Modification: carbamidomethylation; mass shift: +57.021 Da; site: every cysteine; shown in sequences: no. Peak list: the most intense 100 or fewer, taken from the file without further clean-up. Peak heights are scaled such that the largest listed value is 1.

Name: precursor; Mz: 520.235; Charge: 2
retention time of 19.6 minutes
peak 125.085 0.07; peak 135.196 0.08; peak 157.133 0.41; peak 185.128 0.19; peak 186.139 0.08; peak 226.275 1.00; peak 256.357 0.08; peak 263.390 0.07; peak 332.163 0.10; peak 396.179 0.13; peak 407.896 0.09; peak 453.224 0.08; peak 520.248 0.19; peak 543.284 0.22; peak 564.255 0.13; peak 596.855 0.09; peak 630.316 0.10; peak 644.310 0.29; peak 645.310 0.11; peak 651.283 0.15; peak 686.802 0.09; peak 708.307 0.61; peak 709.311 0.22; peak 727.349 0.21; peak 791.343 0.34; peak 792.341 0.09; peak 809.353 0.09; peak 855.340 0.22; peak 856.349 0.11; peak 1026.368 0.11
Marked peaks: 564.26 = y4; 651.28 = y5 +S; 708.31 = y6 +G; 855.34 = y7 +M(ox); 185.13 = b2 +AL; 332.16 = b3 +M(ox); 644.31 = y6-CH4SO; 791.34 = y7-CH4SO; 157.13 = a2; 645.31 = y6-CH4SO iso1; 709.31 = y6 iso1; 792.34 = y7-CH4SO iso1; 856.35 = y7 iso1
Rank 1: ALM(ox)GSNM(ox)QR - 99%
Modified residues: oxidation on M3 and oxidation on M7
Chemical formula: C39H70N14O15S2
Calculated monoisotopic mass: 1038.4587 Da
Intensity explained: 52%
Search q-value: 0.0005

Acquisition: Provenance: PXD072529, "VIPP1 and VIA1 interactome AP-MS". Species listed for the study: Synechocystis sp. PCC 6803 and Chlamydomonas reinhardtii. The sample was digested using trypsin. Fragmentation = HCD.